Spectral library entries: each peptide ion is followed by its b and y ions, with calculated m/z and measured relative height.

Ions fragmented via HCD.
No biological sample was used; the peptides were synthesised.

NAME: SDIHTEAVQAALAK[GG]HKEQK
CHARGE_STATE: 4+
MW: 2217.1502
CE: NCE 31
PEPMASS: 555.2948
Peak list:
- 147.113 ... 7 y1
- 203.066 ... 2 b2
- 275.171 ... 4 y2
- 342.153 ... 3 b6++
- 377.672 ... 8 b7++
- 404.214 ... 6 y3
- 427.206 ... 6 b8++
- 453.209 ... 4 b4
- 455.925 ... 2 y11+++
- 456.257 ... 7 y6++
- 491.235 ... 7 b9++
- 491.775 ... 18 y7++
- 526.754 ... 4 b10++
- 532.309 ... 3 y4
- 548.317 ... 22 y8++
- 554.257 ... 5 b5
- 583.836 ... 45 y9++
- 618.815 ... 2 b12++
- 619.354 ... 100 y10++
- 635.010 ... 3 y16+++
- 669.368 ... 11 y5
- 683.383 ... 49 y11++
- 691.355 ... 3 b18+++
- 732.918 ... 6 y12++
- 754.337 ... 92 b7
- 853.405 ... 30 b8
- 911.506 ... 4 y6
- 981.464 ... 4 b9
- 982.543 ... 8 y7
//

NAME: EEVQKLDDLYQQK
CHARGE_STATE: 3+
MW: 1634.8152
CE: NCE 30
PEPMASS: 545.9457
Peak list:
- 147.113 ... 53 y1
- 259.092 ... 10 b2
- 275.171 ... 17 y2
- 283.650 ... 10 y4++
- 403.230 ... 21 y3
- 566.293 ... 100 y4
- 575.809 ... 61 y9++
- 614.314 ... 14 b5
- 639.838 ... 26 y10++
- 679.377 ... 31 y5
- 689.372 ... 35 y11++
- 753.894 ... 13 y12++
- 794.404 ... 35 y6
- 909.431 ... 44 y7
- 1022.515 ... 28 y8
//

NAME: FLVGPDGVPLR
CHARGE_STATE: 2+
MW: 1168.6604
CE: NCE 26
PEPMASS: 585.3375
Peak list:
- 175.119 ... 2 y1
- 261.160 ... 79 b2
- 360.228 ... 13 b3
- 377.216 ... 37 y7++
- 385.256 ... 21 y3
- 405.727 ... 23 y8++
- 417.250 ... 8 b4
- 455.261 ... 47 y9++
- 484.324 ... 2 y4
- 511.803 ... 4 y10++
- 541.346 ... 14 y5
- 656.373 ... 5 y6
- 686.351 ... 1 b7
- 753.425 ... 42 y7
- 785.419 ... 3 b8
- 810.447 ... 100 y8
- 909.515 ... 53 y9
//

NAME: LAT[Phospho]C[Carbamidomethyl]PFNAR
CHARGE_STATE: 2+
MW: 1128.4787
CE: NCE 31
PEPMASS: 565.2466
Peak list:
- 175.119 ... 3 y1
- 185.128 ... 11 b2
- 246.156 ... 4 y2
- 302.664 ... 9 y5++
- 360.199 ... 5 y3
- 366.142 ... 6 b3
- 382.679 ... 7 y6++
- 507.267 ... 9 y4
- 604.320 ... 100 y5
- 764.351 ... 26 y6
- 945.365 ... 1 y7
//